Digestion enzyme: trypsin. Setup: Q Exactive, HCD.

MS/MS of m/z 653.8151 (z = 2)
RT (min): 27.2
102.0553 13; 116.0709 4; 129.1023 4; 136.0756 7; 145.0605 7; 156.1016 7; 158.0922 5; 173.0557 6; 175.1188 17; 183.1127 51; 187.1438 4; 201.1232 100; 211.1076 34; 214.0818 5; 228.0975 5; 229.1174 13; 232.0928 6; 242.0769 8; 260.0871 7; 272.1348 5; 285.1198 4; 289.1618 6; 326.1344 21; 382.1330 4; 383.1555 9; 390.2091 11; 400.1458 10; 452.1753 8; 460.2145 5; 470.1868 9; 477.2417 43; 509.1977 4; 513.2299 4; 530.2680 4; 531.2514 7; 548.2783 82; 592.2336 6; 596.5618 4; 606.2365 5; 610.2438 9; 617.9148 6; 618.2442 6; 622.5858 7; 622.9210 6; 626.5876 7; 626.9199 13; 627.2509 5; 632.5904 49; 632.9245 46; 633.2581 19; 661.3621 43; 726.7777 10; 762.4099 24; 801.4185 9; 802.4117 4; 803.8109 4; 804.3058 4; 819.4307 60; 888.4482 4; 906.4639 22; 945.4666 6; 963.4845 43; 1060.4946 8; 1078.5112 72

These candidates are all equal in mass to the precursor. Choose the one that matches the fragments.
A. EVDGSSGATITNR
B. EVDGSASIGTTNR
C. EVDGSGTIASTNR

(C)

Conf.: confident
Fragment matches: {"102.0553": "a1", "145.0605": "int(GS)", "158.0922": "y1-NH3", "173.0557": "int(DG)", "175.1188": "y1", "201.1232": "a2", "211.1076": "b2-H2O", "229.1174": "b2", "242.0769": "int(DGS-H2O)", "260.0871": "int(DGS)", "272.1348": "y2-NH3", "289.1618": "y2", "326.1344": "b3-H2O", "383.1555": "b4-H2O", "390.2091": "y3", "460.2145": "y4-NH3", "470.1868": "b5-H2O", "477.2417": "y4", "530.2680": "y5-H2O", "531.2514": "y5-NH3", "548.2783": "y5", "661.3621": "y6", "762.4099": "y7", "801.4185": "y8-H2O", "802.4117": "y8-NH3", "819.4307": "y8", "888.4482": "y9-H2O", "906.4639": "y9", "945.4666": "y10-H2O", "963.4845": "y10", "1060.4946": "y11-H2O", "1078.5112": "y11"}